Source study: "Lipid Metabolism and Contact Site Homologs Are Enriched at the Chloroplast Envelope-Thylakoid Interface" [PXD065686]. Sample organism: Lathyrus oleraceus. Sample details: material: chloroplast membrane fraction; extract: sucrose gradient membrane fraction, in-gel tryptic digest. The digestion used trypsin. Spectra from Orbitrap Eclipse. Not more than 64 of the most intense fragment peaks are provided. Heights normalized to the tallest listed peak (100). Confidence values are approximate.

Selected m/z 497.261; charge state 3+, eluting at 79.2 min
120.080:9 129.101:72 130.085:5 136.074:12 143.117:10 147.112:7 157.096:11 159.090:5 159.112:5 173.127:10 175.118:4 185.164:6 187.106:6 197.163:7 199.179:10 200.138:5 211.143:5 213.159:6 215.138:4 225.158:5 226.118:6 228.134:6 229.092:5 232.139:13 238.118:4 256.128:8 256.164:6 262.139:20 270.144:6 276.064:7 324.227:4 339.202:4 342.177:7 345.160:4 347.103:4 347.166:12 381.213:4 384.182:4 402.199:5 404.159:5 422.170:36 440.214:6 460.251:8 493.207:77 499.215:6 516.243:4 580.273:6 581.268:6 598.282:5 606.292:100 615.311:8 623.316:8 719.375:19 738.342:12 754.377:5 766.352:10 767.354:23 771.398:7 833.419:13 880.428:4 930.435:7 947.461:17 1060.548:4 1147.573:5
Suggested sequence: GVVSSLNNLLAC(+57.02)DK
Confidence: almost certain, 99%
Explained intensity: 64% | Bonds covered: 12 of 13 | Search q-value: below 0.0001 | Protein match: Protein TIC110, chloroplastic (KIW84_021671, A0A9D5B4A8) | Organism: Pisum sativum | Stretches of unproven order: G1-V2
Peaks accounted for: y1 = 147.112 | y2 = 262.139 | y3 = 422.170 | y4 = 493.207 | y5 = 606.292 | y6 = 719.375 | y7 = 833.419 | y8 = 947.461 | y9 = 1060.548 | y10 = 1147.573 | b2 = 157.096 | b3 = 256.164 | b8 = 771.398 | y1-17 = 130.085 | y3-18 = 404.159 | y8-17 = 930.435 | b8-17 = 754.377 | a2 = 129.101 | int VS-28 = 159.112 | int VS = 187.106 | int LN-28 = 200.138 | int LN = 228.134 | int NN = 229.092 | int C(+57.02)D = 276.064 | int LNN = 342.177 | int LAC(+57.02) = 345.160 | int AC(+57.02)D = 347.103 | int SSLN = 402.199